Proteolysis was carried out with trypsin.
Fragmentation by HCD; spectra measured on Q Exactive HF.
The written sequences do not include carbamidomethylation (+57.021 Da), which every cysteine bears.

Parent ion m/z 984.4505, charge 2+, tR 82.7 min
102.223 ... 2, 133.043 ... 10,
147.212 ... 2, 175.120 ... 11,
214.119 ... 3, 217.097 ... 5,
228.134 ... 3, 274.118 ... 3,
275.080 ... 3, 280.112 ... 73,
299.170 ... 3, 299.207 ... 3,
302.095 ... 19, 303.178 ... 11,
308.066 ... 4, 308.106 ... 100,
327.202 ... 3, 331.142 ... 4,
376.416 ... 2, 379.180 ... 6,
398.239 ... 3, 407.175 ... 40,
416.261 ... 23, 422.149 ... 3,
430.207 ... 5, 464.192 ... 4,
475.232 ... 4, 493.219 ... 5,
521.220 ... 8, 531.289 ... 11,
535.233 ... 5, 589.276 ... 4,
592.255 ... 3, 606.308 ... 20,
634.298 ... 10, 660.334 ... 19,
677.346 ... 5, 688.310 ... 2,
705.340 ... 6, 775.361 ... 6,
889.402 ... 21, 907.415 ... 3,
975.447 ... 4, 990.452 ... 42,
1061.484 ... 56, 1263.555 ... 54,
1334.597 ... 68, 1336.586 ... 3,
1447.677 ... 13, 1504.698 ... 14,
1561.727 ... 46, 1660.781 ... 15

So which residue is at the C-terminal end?
R (arginine).

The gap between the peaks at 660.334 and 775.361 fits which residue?
The difference is 115.027, which corresponds to aspartate (D), residue mass 115.027.

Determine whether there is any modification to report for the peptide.
Yes, the peptide has oxidation on W8.

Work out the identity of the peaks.
y1 +R: 175.12
y2 +Q: 303.18
y3 +L: 416.26
y4 +D: 531.29
y5 +E: 660.33
y6 +D: 775.36
y7 +N: 889.40
y8 +T: 990.45
y9 +A: 1061.48
y10 +W[+15.9949]: 1263.56
y11 +A: 1334.60
y12 +L: 1447.68
y13 +G: 1504.70
y14 +G: 1561.73
y15 +V: 1660.78
b2 +CF: 308.11
b3 +V: 407.18
b4 +G: 464.19
b5 +G: 521.22
b6 +L: 634.30
b7 +A: 705.34
b8 +W[+15.9949]: 907.42
a1: 133.04
a2: 280.11
a3: 379.18
a5: 493.22
a6: 606.31
a7: 677.35
precursor-H2O++: 975.45
internal VGG: 214.12
internal GGL: 228.13
internal AW[+15.9949]: 274.12
internal GGLA: 299.17
internal VGGL: 327.20

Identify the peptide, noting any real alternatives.
CFVGGLAW[+15.9949]ATNDEDLQR
Probability correct: 90%
Other candidates: -

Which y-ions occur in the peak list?
y1, y2, y3, y4, y5, y6, y7, y8, y9, y10, y11, y12, y13, y14 and y15.

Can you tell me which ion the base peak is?
Ion: b2. m/z: 308.106. Corresponds to the first 2 residues (CF), charge 1+.